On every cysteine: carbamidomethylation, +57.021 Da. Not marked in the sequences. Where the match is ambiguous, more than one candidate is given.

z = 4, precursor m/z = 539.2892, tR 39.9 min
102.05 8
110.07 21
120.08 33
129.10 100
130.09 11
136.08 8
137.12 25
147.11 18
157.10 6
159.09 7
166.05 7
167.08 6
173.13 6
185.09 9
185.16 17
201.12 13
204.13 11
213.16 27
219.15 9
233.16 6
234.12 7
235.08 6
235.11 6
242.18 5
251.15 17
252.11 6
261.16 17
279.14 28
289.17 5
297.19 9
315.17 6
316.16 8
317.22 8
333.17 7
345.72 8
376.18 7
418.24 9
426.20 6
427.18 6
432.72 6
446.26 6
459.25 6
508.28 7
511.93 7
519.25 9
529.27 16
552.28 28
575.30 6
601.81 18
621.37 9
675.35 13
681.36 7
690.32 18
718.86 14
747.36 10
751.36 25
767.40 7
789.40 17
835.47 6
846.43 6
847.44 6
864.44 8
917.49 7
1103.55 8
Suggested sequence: LHKELPSFVGEKVDEEGLK, probability 0.99
Elemental formula: C97H156N24O31
Monoisotopic mass: 2153.1368 Da
Share of listed intensity explained: 51%
Backbone bonds with an ion: 14 of 18
Protein: Protein S100-A2 (S100A2, P29034)
Residues: 39-57
Measured neutral mass: 2153.128 Da
Matched peaks: 102.05 = imm E, 110.07 = imm H, 120.08 = imm F, 129.10 = y1-18, 130.09 = y1-17, 147.11 = y1, 242.18 = y2-18, 251.15 = b2, 315.17 = int. GEK, 317.22 = y3, 446.26 = y4, 459.25 = y8^2, 508.28 = b4, 511.93 = y14^3, 552.28 = y10^2, 575.30 = y5, 601.81 = y11^2, 621.37 = b5, 675.35 = y12^2, 690.32 = y6, 718.86 = y13^2, 767.40 = y14^2, 789.40 = y7, 846.43 = b15-17^2, 917.49 = y8, 1103.55 = y10

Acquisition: The specimen is from Homo sapiens. Experimental condition: material: cell lysate; method: SILAC, Q Exactive; silac pair: MCF-10A vs MCF-7. The peptide ions were fragmented by HCD.